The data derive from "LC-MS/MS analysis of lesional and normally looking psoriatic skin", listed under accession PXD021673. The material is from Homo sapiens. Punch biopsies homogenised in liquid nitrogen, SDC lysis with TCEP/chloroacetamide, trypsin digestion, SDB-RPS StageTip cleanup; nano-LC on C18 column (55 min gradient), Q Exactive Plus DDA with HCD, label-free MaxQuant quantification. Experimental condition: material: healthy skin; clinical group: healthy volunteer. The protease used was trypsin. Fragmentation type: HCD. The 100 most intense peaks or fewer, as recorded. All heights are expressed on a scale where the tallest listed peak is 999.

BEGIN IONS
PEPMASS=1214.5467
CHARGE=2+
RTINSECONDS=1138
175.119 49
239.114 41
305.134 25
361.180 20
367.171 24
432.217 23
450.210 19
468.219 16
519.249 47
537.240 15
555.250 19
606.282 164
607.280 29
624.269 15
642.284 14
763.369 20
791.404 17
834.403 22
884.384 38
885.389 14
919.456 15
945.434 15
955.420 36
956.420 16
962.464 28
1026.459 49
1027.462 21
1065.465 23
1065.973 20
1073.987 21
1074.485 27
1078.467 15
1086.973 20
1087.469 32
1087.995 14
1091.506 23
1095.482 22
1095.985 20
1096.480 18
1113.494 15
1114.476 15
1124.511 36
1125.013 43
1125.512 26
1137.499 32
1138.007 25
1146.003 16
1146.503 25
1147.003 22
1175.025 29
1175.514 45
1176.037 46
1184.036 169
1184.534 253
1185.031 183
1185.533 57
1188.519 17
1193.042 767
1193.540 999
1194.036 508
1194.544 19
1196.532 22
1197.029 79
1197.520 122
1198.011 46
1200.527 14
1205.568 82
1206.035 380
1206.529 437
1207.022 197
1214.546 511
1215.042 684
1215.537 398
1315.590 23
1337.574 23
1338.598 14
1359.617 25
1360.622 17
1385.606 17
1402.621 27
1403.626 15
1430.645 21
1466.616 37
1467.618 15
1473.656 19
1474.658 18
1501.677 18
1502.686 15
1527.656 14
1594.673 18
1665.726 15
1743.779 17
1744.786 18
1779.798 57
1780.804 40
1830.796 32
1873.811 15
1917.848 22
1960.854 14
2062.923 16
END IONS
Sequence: HTQTSSGGQAASSHEQAR[Deamidated]SSAGER
P(correct): 0.90
Other possibilities: -
Mods: citrullination on R18
Mass error: +1.2 ppm
Matched intensity: 49%
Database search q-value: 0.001
Taxon: Homo sapiens
Neutral mass: 2427.079 Da
Stretches of unproven order: G7-Q9, G22-E23
Peaks accounted for:
mz,ion
175.119,y1
239.114,b2
361.180,y3
367.171,b3
432.217,y4
450.210,b4-H2O
468.219,b4
519.249,y5
537.240,b5-H2O
555.250,b5
606.282,y6
607.280,y6 isotope
624.269,b6-H2O
642.284,b6
763.369,y7
834.403,y8
884.384,b9
885.389,b9 isotope
945.434,y9-NH3
955.420,b10
956.420,b10 isotope
962.464,y9
1026.459,b11
1027.462,b11 isotope
1086.973,y22-NH3++
1087.469,y22-NH3++ isotope
1091.506,y10
1095.482,y22++
1095.985,y22++ isotope
1096.480,y22++ 2nd isotope
1113.494,b12
1137.499,y23-NH3++
1138.007,y23-NH3++ isotope
1146.003,y23++
1146.503,y23++ isotope
1147.003,y23++ 2nd isotope
1200.527,b13
1206.035,prec-NH3++
1206.529,prec-NH3++ isotope
1207.022,prec-NH3++ 2nd isotope
1214.546,prec++
1215.042,prec++ isotope
1215.537,prec++ 2nd isotope
1315.590,y12
1337.574,b14
1385.606,y13-NH3
1402.621,y13
1403.626,y13 isotope
1466.616,b15
1467.618,b15 isotope
1473.656,y14
1474.658,y14 isotope
1527.656,y15-NH3
1594.673,b16
1665.726,b17
1873.811,y19
1960.854,y20